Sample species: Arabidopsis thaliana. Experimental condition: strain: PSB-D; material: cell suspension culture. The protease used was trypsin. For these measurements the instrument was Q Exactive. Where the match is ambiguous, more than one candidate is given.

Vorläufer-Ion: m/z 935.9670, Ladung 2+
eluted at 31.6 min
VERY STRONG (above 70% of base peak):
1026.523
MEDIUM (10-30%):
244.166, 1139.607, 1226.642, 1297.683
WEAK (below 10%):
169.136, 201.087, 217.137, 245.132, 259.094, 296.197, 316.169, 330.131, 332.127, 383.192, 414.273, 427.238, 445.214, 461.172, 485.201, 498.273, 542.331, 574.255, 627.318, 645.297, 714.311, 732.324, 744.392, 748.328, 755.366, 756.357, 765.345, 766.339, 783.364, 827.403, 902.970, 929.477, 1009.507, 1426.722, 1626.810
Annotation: y2 = 244.166; y4 = 414.273; y5 = 542.331; y7 = 744.392; y9 = 929.477; y10 = 1026.523; y11 = 1139.607; y12 = 1226.642; y13 = 1297.683; y14 = 1426.722; y16 = 1626.810; b2 = 245.132; b3 = 316.169; b4 = 445.214; b5 = 574.255; b6 = 645.297; b7 = 732.324; y10-NH3 = 1009.507; b7-H2O = 714.311; b8-H2O = 827.403; a2 = 217.137; int. AE = 201.087; int. EE = 259.094; int. AEE = 330.131; int. MAE = 332.127; int. MAEE = 461.172; int. PNASD = 485.201
First choice: LMAEEASLPNASDQGLPK
Match confidence: firm, 99%
PTMs: none | Formula: C79H131N21O29S | Theoretical neutral mass: 1869.9142 Da | Mass error: +2.8 ppm | Cleavages seen: 12 of 17 | Measured neutral mass: 1869.919 Da